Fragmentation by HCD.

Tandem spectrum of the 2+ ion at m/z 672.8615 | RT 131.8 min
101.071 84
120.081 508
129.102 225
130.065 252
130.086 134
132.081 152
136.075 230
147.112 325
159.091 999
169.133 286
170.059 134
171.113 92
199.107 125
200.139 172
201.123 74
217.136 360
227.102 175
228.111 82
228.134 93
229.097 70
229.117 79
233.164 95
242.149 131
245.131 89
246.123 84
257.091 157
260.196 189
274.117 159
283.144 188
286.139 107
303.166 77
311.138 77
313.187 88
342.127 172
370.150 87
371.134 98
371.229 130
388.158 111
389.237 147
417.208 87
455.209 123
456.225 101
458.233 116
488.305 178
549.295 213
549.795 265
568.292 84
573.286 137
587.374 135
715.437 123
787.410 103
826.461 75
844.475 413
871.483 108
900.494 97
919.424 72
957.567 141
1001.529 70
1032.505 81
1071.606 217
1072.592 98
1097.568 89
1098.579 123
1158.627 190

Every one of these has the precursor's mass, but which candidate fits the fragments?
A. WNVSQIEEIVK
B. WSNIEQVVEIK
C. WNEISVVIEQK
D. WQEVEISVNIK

B, namely WSNIEQVVEIK. Matching the b and y ions to the spectrum gives 3 for A, 12 for B, 3 for C and 3 for D.

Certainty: 99%
Interpreted peaks:
- y1, 147.11
- y2, 260.20
- y3, 389.24
- y4, 488.31
- y5, 587.37
- y6, 715.44
- y7, 844.48
- y8, 957.57
- y9, 1071.61
- y10, 1158.63
- b2, 274.12
- b3, 388.16
- y1-H2O, 129.10
- y1-NH3, 130.09
- y3-H2O, 371.23
- y7-H2O, 826.46
- b3-H2O, 370.15
- b3-NH3, 371.13
- a2, 246.12
- immonium Q, 101.07
- immonium W, 159.09